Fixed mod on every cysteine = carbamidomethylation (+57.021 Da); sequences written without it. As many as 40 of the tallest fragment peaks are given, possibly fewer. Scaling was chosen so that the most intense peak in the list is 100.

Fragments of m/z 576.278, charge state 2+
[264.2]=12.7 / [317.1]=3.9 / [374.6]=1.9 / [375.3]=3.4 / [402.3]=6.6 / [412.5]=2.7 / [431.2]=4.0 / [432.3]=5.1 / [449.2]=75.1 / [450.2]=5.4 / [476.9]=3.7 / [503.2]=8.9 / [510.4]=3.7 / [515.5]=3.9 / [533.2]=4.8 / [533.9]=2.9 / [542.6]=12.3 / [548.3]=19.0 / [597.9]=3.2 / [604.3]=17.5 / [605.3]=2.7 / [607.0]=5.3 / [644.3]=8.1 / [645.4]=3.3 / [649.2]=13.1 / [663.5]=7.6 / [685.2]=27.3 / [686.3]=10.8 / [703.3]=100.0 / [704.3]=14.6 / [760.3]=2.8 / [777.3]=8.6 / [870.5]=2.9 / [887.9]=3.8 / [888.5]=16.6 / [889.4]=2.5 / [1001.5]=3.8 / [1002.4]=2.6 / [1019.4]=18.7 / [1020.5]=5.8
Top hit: FVQQTVGQMN
Certainty: near certain
Not ruled out: none close
Modifications: none | Calculated monoisotopic mass: 1150.5441 Da | Explained intensity: 79% | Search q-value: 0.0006 | Organism: Bacillus subtilis | Neutral mass: 1150.541 Da | Specificity: one end was not made by the enzyme
Fragment annotation:
703.3 → b6
449.2 → y4
685.2 → b6-H2O
548.3 → y5
1019.4 → b9
604.3 → b5
888.5 → b8
704.3 → b6 13C
649.2 → y6
264.2 → y2
503.2 → b4
777.3 → y7
1020.5 → b9 13C
450.2 → y4 13C
431.2 → y4-H2O
1001.5 → b9-H2O
375.3 → b3
870.5 → b8-H2O
605.3 → b5 13C
889.4 → b8 13C

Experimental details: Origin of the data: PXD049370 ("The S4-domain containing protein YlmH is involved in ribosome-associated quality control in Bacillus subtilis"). The sample under study is from Bacillus subtilis subsp. subtilis str. 168. Recorded for this sample: strain: 168; material: cells; medium: LB; extract: anti-FLAG affinity pull-down, in-gel tryptic digest. Proteolysis was carried out with trypsin. Run on Q Exactive Plus. Fragment masses are of low resolution, good to about 0.5 m/z.